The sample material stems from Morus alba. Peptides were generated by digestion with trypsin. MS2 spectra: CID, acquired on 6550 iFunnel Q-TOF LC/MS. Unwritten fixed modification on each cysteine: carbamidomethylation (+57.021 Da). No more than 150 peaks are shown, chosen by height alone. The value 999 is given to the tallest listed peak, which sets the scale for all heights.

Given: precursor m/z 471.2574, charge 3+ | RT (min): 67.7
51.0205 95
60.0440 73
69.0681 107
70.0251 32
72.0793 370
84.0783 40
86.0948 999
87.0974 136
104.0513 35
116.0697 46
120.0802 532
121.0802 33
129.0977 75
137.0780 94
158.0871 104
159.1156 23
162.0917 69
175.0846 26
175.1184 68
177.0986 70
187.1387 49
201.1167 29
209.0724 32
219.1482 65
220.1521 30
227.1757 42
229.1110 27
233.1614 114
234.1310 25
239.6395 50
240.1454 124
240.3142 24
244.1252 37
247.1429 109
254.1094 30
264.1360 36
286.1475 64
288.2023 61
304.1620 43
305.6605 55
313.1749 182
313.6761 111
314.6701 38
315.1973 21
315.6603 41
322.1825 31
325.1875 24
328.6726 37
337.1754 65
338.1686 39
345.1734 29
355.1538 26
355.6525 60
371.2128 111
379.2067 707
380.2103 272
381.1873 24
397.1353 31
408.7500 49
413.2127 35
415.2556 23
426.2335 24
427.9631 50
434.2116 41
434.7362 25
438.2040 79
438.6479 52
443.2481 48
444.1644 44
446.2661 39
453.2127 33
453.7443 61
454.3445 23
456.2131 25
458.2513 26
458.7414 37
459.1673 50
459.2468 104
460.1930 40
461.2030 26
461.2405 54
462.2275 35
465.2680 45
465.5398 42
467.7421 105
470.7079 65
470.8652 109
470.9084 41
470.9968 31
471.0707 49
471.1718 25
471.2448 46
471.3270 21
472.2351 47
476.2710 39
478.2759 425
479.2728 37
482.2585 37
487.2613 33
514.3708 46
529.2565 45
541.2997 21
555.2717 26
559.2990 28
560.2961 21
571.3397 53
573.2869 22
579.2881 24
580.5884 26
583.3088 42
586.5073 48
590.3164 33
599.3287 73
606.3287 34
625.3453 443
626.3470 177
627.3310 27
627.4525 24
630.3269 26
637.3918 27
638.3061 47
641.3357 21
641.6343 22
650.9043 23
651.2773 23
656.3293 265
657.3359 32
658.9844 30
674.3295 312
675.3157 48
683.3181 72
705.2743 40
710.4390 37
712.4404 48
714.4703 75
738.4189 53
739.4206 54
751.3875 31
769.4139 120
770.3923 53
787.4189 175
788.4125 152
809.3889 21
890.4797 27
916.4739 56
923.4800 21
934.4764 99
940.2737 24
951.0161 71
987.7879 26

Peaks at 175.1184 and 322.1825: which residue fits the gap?
The gap equals 147.0641 and corresponds to phenylalanine (F), which has a residue mass of 147.0684.

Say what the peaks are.
m/z 175.1184: y(1)
m/z 322.1825: y(2)
m/z 379.2067: y(3)
m/z 478.2759: y(4)
m/z 239.6395: y(4) 2+
m/z 625.3453: y(5)
m/z 313.1749: y(5) 2+
m/z 738.4189: y(6)
m/z 345.1734: b(3)
m/z 460.1930: b(4)
m/z 573.2869: b(5)
m/z 674.3295: b(6)
m/z 787.4189: b(7)
m/z 934.4764: b(8)
m/z 467.7421: b(8) 2+
m/z 461.2405: y(4)-NH3
m/z 555.2717: b(5)-H2O
m/z 656.3293: b(6)-H2O
m/z 328.6726: b(6)-H2O 2+
m/z 769.4139: b(7)-H2O
m/z 770.3923: b(7)-NH3
m/z 916.4739: b(8)-H2O
m/z 458.7414: b(8)-H2O 2+
m/z 219.1482: internal FV-CO
m/z 244.1252: internal DK
m/z 247.1429: internal FV
m/z 304.1620: internal FVG
m/z 443.2481: internal DLTI
m/z 472.2351: internal DKDL
m/z 72.0793: immonium V
m/z 86.0948: immonium L/I
m/z 120.0802: immonium F
m/z 87.0974: immonium L/I iso1
m/z 313.6761: y(5) 2+ iso1
m/z 380.2103: y(3) iso1
m/z 626.3470: y(5) iso1
m/z 657.3359: b(6)-H2O iso1

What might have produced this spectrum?
TDKDLTIFVGFR
Confidence in the match: 99%

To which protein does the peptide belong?
DA protein (A0A6C0TJ96), residues 285 to 296.

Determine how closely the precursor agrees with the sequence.
Theoretical m/z 471.2575; mass error -0.2 ppm.

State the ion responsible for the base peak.
You are looking at immonium L/I at m/z 86.0948, which corresponds to the immonium ion of leucine or isoleucine.

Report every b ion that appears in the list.
b3, b4, b5, b6, b7 and b8.